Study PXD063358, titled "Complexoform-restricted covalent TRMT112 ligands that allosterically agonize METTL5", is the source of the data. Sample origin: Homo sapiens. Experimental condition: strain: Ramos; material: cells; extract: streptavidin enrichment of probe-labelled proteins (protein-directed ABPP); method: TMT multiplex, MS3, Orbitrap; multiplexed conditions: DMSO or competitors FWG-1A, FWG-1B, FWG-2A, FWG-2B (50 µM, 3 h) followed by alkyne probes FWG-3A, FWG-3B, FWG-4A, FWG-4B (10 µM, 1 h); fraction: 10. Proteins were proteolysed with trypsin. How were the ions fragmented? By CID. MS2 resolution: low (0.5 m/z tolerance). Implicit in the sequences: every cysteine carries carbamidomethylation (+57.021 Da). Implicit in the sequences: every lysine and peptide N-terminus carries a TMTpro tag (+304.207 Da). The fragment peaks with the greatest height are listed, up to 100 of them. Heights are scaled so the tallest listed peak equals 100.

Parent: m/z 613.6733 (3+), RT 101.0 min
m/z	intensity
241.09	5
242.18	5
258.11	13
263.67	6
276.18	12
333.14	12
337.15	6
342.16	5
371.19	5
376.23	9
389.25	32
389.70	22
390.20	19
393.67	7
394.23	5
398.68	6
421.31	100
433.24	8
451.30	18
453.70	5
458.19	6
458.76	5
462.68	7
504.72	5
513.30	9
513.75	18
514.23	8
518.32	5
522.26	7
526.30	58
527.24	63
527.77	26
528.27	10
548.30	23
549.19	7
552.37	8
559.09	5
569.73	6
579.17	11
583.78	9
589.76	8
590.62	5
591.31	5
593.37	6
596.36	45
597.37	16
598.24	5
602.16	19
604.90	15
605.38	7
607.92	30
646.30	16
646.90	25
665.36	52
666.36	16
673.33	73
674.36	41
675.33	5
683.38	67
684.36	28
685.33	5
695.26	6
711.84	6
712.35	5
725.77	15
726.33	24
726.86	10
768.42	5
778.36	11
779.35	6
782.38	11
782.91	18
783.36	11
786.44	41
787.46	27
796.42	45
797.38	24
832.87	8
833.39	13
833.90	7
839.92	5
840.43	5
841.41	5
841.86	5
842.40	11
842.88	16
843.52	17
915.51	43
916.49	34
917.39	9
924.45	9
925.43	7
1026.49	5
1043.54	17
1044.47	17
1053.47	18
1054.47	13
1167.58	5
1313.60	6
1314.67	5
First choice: AGYSLQELFHLTR
ID confidence: very high
PTMs: only the fixed ones
Molecular formula: C78[13C]7H132N20[15N]2O23
Theoretical neutral mass: 1838.0011 Da
Mass error: -1.7 ppm
Protein: RNA polymerase II-associated protein 1 (RPAP1, Q9BWH6)
Ion assignments: {"258.11": "y2-H2O", "263.67": "y4^2+", "276.18": "y2", "337.15": "y5^2+", "371.19": "y3-H2O", "376.23": "b1", "389.25": "y3", "393.67": "y6^2+", "433.24": "b2", "453.70": "b6-H2O^2+", "458.19": "y7^2+", "513.30": "y8-H2O^2+", "518.32": "b7-H2O^2+", "522.26": "y8^2+", "526.30": "y4", "527.24": "b7^2+", "579.17": "y9^2+", "583.78": "b8^2+", "596.36": "b3", "597.37": "b3 M+1", "607.92": "prec-H2O^3+", "665.36": "b4-H2O", "666.36": "b4-H2O M+1", "673.33": "y5", "674.36": "y5 M+1", "683.38": "b4", "684.36": "b4 M+1", "726.33": "b10^2+", "778.36": "b5-H2O", "779.35": "b5-H2O M+1", "782.91": "b11^2+", "786.44": "y6", "787.46": "y6 M+1", "796.42": "b5", "797.38": "b5 M+1", "833.39": "b12^2+", "915.51": "y7", "924.45": "b6", "925.43": "b6 M+1", "1026.49": "y8-NH3", "1043.54": "y8", "1053.47": "b7", "1054.47": "b7 M+1", "1313.60": "b9", "1314.67": "b9 M+1"}